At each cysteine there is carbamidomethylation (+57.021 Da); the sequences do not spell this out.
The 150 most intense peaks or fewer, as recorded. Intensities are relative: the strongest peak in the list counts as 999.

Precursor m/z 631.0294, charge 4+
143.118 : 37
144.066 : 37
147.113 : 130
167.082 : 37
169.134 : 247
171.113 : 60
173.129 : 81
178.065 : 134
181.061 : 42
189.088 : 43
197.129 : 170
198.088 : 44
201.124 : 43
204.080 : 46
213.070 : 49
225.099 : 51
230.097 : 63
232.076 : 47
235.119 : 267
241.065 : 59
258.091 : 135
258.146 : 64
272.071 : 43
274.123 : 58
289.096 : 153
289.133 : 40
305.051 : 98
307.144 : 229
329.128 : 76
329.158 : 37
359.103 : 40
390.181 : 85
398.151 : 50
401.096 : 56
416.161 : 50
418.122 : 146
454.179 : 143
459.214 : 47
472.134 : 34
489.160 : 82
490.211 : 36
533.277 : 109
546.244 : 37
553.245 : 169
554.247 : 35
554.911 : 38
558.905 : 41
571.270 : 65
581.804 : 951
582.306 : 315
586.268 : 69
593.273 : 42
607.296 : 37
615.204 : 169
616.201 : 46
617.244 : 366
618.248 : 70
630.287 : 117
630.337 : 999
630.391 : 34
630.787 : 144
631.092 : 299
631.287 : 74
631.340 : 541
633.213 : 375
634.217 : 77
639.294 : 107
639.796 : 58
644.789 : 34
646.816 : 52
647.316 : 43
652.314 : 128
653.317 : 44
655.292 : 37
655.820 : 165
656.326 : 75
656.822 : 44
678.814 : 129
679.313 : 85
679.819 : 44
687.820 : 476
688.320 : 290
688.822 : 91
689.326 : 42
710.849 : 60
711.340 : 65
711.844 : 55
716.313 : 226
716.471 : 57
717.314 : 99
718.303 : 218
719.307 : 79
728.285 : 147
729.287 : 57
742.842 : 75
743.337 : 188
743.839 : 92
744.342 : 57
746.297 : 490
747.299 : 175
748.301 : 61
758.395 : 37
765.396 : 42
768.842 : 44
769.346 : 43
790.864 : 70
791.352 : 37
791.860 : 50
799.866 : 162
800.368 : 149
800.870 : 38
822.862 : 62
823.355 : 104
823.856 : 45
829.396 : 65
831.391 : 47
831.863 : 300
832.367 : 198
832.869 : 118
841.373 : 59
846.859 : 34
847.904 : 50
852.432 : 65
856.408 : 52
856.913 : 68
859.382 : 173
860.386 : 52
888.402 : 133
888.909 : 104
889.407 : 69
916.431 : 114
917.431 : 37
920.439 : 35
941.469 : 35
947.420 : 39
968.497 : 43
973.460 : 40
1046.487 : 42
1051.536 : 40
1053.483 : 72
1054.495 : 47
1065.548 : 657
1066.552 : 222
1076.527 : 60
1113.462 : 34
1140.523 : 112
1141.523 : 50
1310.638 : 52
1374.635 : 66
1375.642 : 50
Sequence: CPCASGLLCQPHSHSLVYM[Oxidation]CK, firm
Molecular formula: C104H165N31O32S5; Calculated monoisotopic mass: 2520.0840 Da; Precursor error: +1.8 ppm; Matched intensity: 60%; Cleavages seen: 18 of 20; From protein: Dickkopf-related protein 3 (Dkk3, Q9QUN9); Location: 265-285
Fragment assignments:
* 143.118 = GL-CO internal
* 147.113 = y1
* 171.113 = GL internal
* 173.129 = SL-CO internal
* 201.124 = SL internal
* 204.080 = CA-CO internal
* 225.099 = HS internal
* 230.097 = a2
* 232.076 = CA internal
* 235.119 = PH internal
* 258.091 = b2
* 258.146 = SGL internal
* 274.123 = LC internal
* 289.096 = CQ internal
* 289.133 = y2-H2O
* 307.144 = y2
* 329.128 = PCA internal
* 390.181 = y3-CH4SO
* 416.161 = PCAS internal
* 418.122 = b3
* 454.179 = y3
* 459.214 = PHSH internal
* 489.160 = b4
* 546.244 = PHSHS internal
* 553.245 = y4-CH4SO
* 554.247 = y4-CH4SO isotope
* 554.911 = y13+++
* 586.268 = PCASGL internal
* 607.296 = y10-CH4SO++
* 615.204 = b6-H2O
* 616.201 = b6-H2O isotope
* 617.244 = y4
* 618.248 = y4 isotope
* 633.213 = b6
* 634.217 = b6 isotope
* 639.294 = y10++
* 639.796 = y10++ isotope
* 652.314 = y5-CH4SO
* 653.317 = y5-CH4SO isotope
* 655.820 = y11-CH4SO++
* 656.326 = y11-CH4SO++ isotope
* 656.822 = y11-CH4SO++ 2nd isotope
* 678.814 = y11-H2O++
* 679.313 = y11-H2O++ isotope
* 679.819 = y11-H2O++ 2nd isotope
* 687.820 = y11++
* 688.320 = y11++ isotope
* 688.822 = y11++ 2nd isotope
* 689.326 = y11++ 3rd isotope
* 716.313 = y5
* 717.314 = y5 isotope
* 718.303 = a7
* 719.307 = a7 isotope
* 728.285 = b7-H2O
* 729.287 = b7-H2O isotope
* 742.842 = y12-H2O++
* 743.337 = y12-NH3++
* 743.839 = y12-NH3++ isotope
* 744.342 = y12-NH3++ 2nd isotope
* 746.297 = b7
* 747.299 = b7 isotope
* 748.301 = b7 2nd isotope
* 765.396 = y6-CH4SO
* 799.866 = y13-CH4SO++
* 800.368 = y13-CH4SO++ isotope
* 800.870 = y13-CH4SO++ 2nd isotope
* 822.862 = y13-H2O++
* 823.355 = y13-NH3++
* 823.856 = y13-NH3++ isotope
* 829.396 = y6
* 831.391 = a8
* 831.863 = y13++
* 832.367 = y13++ isotope
* 832.869 = y13++ 2nd isotope
* 841.373 = b8-H2O
* 846.859 = b15++
* 852.432 = y7-CH4SO
* 856.408 = y14-CH4SO++
* 856.913 = y14-CH4SO++ isotope
* 859.382 = b8
* 860.386 = b8 isotope
* 888.402 = y14++
* 888.909 = y14++ isotope
* 889.407 = y14++ 2nd isotope
* 916.431 = y7
* 917.431 = y7 isotope
* 973.460 = y16++
* 1053.483 = y8
* 1054.495 = y8 isotope
* 1076.527 = y9-CH4SO
* 1140.523 = y9
* 1141.523 = y9 isotope
* 1310.638 = y11-CH4SO
* 1374.635 = y11
* 1375.642 = y11 isotope

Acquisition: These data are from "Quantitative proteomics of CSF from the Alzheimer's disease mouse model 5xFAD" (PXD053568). The sample originates from Mus musculus. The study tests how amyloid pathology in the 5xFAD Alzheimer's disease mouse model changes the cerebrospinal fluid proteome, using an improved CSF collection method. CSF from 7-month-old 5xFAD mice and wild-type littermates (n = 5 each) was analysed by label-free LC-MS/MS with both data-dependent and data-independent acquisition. Experimental condition: material: cerebrospinal fluid. Proteolytic enzyme: trypsin. How were the spectra acquired? On Q Exactive HF, using HCD.